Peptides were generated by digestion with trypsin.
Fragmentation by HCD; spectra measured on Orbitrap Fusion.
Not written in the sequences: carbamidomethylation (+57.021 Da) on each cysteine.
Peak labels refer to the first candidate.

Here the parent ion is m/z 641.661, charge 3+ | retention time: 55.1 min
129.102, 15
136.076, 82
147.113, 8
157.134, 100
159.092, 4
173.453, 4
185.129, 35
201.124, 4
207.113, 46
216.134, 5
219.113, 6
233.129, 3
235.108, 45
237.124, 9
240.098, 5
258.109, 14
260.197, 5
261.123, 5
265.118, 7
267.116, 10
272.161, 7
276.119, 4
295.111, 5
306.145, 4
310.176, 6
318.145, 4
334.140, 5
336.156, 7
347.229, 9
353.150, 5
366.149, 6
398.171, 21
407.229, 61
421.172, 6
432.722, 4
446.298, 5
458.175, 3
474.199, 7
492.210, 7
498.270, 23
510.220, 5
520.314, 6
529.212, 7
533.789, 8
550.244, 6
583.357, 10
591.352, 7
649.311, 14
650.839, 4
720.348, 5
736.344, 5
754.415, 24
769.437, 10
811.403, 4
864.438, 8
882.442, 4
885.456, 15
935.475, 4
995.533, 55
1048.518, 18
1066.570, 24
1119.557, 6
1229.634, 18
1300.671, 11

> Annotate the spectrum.
260.197: y2
347.229: y3
446.298: y4
583.357: y5
769.437: y6
995.533: y8
498.270: y8 2+
1066.570: y9
533.789: y9 2+
1229.634: y10
1300.671: y11
650.839: y11 2+
185.129: b2
272.161: b3
157.134: a2
201.124: int(IS)
216.134: int(SK)
237.124: int(TY-CO)
258.109: int(SST-H2O)
265.118: int(TY)
276.119: int(SST)
306.145: int(AYA)
318.145: int(TYA-H2O)
336.156: int(TYA)
550.244: int(PEWH)
649.311: int(PEWHV)
736.344: int(PEWHVS)
136.076: Imm-Y
159.092: Imm-W

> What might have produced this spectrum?
- AISSTYAYAPEWHVSKL, probability 99%
Further peaks fit a co-eluting peptide: YAYMYAIPYK, 2+, precursor 641.81. Ions: y1 147.113, b2 235.108, y2 310.176, b3 398.171, y3 407.229, y4 520.314, b4 529.212, y5 591.352, y6 754.415, y7 885.456, y8 1048.518, y9 1119.557